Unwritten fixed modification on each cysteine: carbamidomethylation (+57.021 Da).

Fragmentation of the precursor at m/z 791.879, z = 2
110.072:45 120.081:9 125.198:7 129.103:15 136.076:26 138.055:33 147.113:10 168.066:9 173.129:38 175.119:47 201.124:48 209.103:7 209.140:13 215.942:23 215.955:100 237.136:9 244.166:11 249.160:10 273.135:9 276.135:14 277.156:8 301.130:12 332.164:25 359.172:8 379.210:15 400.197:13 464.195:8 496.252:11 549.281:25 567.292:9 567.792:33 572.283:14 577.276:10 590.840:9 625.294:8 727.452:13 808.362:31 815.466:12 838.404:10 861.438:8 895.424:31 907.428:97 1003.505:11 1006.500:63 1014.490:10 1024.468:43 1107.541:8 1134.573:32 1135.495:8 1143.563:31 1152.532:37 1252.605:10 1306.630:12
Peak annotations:
y_1: 175.119
y_4: 496.252
y_5: 625.294
y_7: 838.404
y_8: 895.424
y_9: 1024.468
y_10: 1152.532
b_2: 201.124
b_3: 332.164
y_10-17: 1135.495
a_2: 173.129
internal MVQ: 359.172
imm. Y: 136.076
Proposed peptide: TVMVQEGNVESAYR
Assignment confidence: high, 99%
Alternative assignments: none
Molecular formula: C66H107N19O24S | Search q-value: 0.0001 | Protein match: Small ribosomal subunit protein bS21m (MRPS21, P82921) | Location: 11-24 | Protein's organism: Homo sapiens | Precursor neutral mass: 1581.743 Da | Order not shown by the fragments: T1-V2, N8-V9, S11-Y13

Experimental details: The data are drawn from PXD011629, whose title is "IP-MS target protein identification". Experimental condition: material: SDS-PAGE gel band of immunoprecipitate; treatment: immunoprecipitation with monoclonal antibody; extract: antibody pull-down, in-gel digest. The protein sample was treated with trypsin for digestion. Fragmentation technique: HCD.